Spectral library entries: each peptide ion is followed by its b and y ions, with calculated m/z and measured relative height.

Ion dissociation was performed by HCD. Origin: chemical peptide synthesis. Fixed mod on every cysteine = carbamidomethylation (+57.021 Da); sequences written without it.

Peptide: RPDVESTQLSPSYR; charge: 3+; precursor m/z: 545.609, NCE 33
175.119	9	y1
254.161	6	b2
261.637	26	y4(2+)
299.153	7	b5(2+)
305.153	8	y5(2+)
338.182	3	y2
342.669	2	b6(2+)
369.188	12	b3
393.193	2	b7(2+)
425.214	12	y3
457.222	3	b8(2+)
468.257	21	b4
513.764	5	b9(2+)
522.267	100	y4
557.280	3	b10(2+)
597.299	35	b5
609.299	92	y5
684.331	23	b6
722.383	56	y6
785.379	17	b7
850.442	12	y7
913.437	47	b8
1026.521	4	b9
1113.553	2	b10

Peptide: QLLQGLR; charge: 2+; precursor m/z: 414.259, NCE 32
175.119	24	y1
242.150	12	b2
288.203	4	y2
293.687	2	y5(2+)
345.224	57	y3
355.234	4	b3
473.283	67	y4
586.367	100	y5
699.451	12	y6

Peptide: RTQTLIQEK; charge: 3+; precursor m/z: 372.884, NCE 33
147.113	100	y1
244.135	11	b4(2+)
259.153	10	y4(2+)
276.155	24	y2
357.219	10	b6(2+)
386.215	83	b3
404.214	21	y3
487.262	63	b4
517.298	64	y4
600.346	17	b5
630.382	11	y5
731.430	6	y6

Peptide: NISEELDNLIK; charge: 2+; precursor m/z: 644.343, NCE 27
147.113	4	y1
228.134	34	b2
260.197	3	y2
315.166	4	b3
373.281	1	y3
487.324	4	y4
573.251	1	b5
587.322	1	y10(2+)
602.351	5	y5
715.435	8	y6
801.362	4	b7
844.477	12	y7
973.520	13	y8
1028.490	1	b9
1060.552	100	y9

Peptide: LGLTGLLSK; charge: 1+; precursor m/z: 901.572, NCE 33
147.113	8	y1
171.113	4	b2
234.145	32	y2
284.197	24	b3
347.229	59	y3
385.245	32	b4
442.266	100	b5
460.313	24	y4
517.334	52	y5
555.350	90	b6
618.382	50	y6
668.434	24	b7
731.466	15	y7
755.466	10	b8
788.488	18	y8

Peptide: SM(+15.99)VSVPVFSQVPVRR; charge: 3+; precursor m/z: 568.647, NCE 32
175.119	6	y1
235.075	38	b2
334.143	9	b3
421.175	3	b4
494.788	4	y8(2+)
527.341	4	y4
544.322	2	y9(2+)
592.849	98	y10(2+)
642.383	20	y11(2+)
685.899	84	y12(2+)
735.433	100	y13(2+)
841.500	1	y7
988.569	2	y8
1184.690	1	y10

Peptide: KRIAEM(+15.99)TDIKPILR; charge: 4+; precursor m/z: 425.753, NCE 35
175.119	15	y1
249.674	22	y4(2+)
285.203	2	b2
288.203	13	y2
299.687	1	b5(2+)
313.721	4	y5(2+)
370.263	2	y6(2+)
373.205	3	b6(2+)
401.287	15	y3
423.729	1	b7(2+)
427.777	2	y7(2+)
469.325	3	b4
478.300	3	y8(2+)
481.242	17	b8(2+)
498.340	100	y4
524.636	2	y13(3+)
598.367	5	b5
626.435	5	y5
739.519	1	y6
961.477	4	b8

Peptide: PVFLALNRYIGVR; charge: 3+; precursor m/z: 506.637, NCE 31
175.119	3	y1
197.128	12	b2
344.197	3	b3
495.796	3	y8(2+)
531.314	11	y9(2+)
587.856	16	y10(2+)
661.391	100	y11(2+)
710.925	29	y12(2+)

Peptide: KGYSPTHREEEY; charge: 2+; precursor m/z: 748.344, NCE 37
182.081	10	y1
186.124	10	b2
349.187	15	b3
436.219	11	b4
574.254	14	y9(2+)
593.286	9	b10(2+)
657.807	11	b11(2+)
725.310	15	y5
862.369	27	y6
963.417	13	y7
1060.469	100	y8
1147.501	49	y9
1310.565	16	y10
1367.586	42	y11

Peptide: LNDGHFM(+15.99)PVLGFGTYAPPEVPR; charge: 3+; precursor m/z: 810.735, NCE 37
175.119	5	y1
228.134	2	b2
272.172	14	y2
299.171	12	y5(2+)
343.161	1	b3
347.698	30	y6(2+)
371.240	17	y3
416.176	4	b7(2+)
514.237	3	b9(2+)
537.242	8	b5
570.779	2	b10(2+)
597.336	32	y5
599.290	3	b11(2+)
684.310	14	b6
694.388	100	y6
765.425	35	y7
831.345	25	b7
833.390	2	b15(2+)
928.489	18	y8
1027.467	10	b9
1029.536	7	y9
1086.558	12	y10
1140.551	6	b10
1197.572	6	b11
1233.626	1	y11
1290.648	5	y12
1344.641	1	b12
1403.732	3	y13

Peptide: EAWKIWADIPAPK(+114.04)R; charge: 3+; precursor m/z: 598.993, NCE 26
201.087	2	b2
257.658	5	y3(2+)
341.703	84	y5(2+)
387.166	2	b3
398.245	5	y6(2+)
500.748	5	b8(2+)
514.310	22	y3
557.290	3	b9(2+)
585.347	8	y4
628.345	3	b5
682.399	100	y5
704.907	1	y11(2+)
795.484	1	y6
797.946	2	y12(2+)
814.425	2	b6
885.462	2	b7
910.510	1	y7
1000.489	41	b8
1113.573	16	b9

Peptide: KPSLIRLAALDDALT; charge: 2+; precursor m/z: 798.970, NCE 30
120.066	3	y1
226.155	8	b2
233.150	7	y2
426.271	1	b4
475.811	3	b9(2+)
532.353	6	b10(2+)
539.355	1	b5
589.866	10	b11(2+)
647.380	45	b12(2+)
682.898	100	b13(2+)
695.456	2	b6
734.922	1	y14(2+)
739.440	50	b14(2+)
879.577	4	b8
950.615	3	b9
1058.584	2	y10
1063.699	4	b10
1171.668	2	y11
1178.726	3	b11
1293.753	6	b12
1364.790	14	b13
1371.784	4	y13
1468.837	7	y14